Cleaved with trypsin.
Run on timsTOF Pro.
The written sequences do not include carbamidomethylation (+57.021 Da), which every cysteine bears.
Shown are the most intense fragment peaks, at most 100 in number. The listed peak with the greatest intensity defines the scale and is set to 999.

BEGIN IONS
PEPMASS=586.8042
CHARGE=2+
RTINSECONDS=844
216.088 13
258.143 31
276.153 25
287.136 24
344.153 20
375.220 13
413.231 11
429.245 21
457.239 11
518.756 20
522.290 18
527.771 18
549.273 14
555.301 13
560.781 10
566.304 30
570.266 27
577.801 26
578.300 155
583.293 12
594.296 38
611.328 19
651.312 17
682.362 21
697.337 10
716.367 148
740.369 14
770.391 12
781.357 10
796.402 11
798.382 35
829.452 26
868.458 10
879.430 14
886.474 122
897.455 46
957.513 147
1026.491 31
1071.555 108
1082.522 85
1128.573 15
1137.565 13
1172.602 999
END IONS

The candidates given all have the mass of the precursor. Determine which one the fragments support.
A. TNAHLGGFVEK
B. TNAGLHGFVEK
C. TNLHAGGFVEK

Best fit: B
b and y ions matched to peaks: 12 for A, 16 for B and 10 for C.

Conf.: 0.99
Assigned peaks: 1172.60 [parent]; 578.30 [parent-NH3++]; 716.37 [y6]; 957.51 [y9]; 886.47 [y8]; 1071.56 [y10]; 897.46 [b9]; 594.30 [b6]; 798.38 [b8]; 258.14 [y2-H2O]; 1026.49 [b10]; 566.30 [a6]; 577.80 [parent-H2O++]; 829.45 [y7]; 276.15 [y2]; 287.14 [b3]; 429.25 [a5]; 344.15 [b4]; 522.29 [y4]; 527.77 [y10-NH3++]; 651.31 [b7]; 879.43 [b9-H2O]; 375.22 [y3]; 770.39 [a8]; 457.24 [b5]; 868.46 [y8-H2O]; 781.36 [b8-NH3]